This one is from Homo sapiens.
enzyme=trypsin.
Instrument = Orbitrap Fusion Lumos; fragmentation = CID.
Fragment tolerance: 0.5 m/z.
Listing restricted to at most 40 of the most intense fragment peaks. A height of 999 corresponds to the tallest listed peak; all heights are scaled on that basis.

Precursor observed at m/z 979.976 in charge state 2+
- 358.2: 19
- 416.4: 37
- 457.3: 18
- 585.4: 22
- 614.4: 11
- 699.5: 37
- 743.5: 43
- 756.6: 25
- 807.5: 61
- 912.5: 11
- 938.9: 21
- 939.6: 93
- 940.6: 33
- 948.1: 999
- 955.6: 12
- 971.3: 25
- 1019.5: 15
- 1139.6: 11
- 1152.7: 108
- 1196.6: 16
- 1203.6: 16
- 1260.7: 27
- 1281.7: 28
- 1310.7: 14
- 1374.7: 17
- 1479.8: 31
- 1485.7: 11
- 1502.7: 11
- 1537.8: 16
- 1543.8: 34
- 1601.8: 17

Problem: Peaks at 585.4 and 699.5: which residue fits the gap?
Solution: The two peaks differ by 114.1; this matches asparagine (N), residue mass 114.0.

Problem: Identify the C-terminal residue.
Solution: R, arginine.

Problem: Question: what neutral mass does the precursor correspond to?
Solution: Mass (neutral) 1957.937 Da, computed as (m/z − 1.00728) × 2.

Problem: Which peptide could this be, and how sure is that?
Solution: [+229.1629]-QVQNGPSPDEM[+15.9949]DIQR (0.99)

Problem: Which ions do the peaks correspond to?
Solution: {"y3": 416.4, "b3": 585.4, "b4": 699.5, "b5": 756.6, "y6": 807.5, "b7": 940.6, "precursor-18^2": 971.3, "b9": 1152.7, "y11": 1260.7, "b10": 1281.7, "y13-17": 1485.7, "b12": 1543.8}

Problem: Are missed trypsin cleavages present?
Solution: It has none.

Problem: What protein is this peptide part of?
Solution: Ena/VASP-like protein (EVL, Q9UI08), residues 124 to 138.

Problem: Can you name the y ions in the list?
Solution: y3, y6 and y11.

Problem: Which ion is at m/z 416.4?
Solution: It is y3 at m/z 416.4: the last 3 residues (IQR), charge 1+.